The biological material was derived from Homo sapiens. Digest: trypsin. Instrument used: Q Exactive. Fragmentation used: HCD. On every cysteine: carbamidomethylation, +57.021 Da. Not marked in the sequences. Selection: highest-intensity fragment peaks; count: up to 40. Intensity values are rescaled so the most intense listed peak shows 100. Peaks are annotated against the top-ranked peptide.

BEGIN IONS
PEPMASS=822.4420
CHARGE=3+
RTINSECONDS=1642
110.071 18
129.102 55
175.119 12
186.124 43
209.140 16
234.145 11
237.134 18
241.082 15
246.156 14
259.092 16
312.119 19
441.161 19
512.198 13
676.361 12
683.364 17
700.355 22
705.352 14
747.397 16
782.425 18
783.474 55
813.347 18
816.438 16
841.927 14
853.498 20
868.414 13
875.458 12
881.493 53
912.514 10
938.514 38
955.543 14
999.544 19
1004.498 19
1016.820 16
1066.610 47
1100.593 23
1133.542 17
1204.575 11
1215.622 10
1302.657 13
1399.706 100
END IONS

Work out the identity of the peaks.
175.119 [y1] | 186.124 [internal-GK] | 246.156 [y2] | 683.364 [b14^2+] | 700.355 [y13^2+] | 782.425 [b8] | 783.474 [y7] | 816.438 [precursor-H2O^3+] | 841.927 [b17^2+] | 853.498 [a9] | 881.493 [b9] | 912.514 [y8] | 938.514 [b10] | 999.544 [y9] | 1066.610 [b11] | 1100.593 [y10] | 1215.622 [y11] | 1302.657 [y12] | 1399.706 [y13]

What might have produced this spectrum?
VRAVNANGVGKPSDTSEPVLVEAR
Est. probability: 0.99

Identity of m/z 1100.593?
The peak at m/z 1100.593 is assigned to y10, which represents the last 10 residues (TSEPVLVEAR), charge 1+.

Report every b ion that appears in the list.
b8, b9, b10, b11, b14 and b17.

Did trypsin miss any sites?
1: after R2.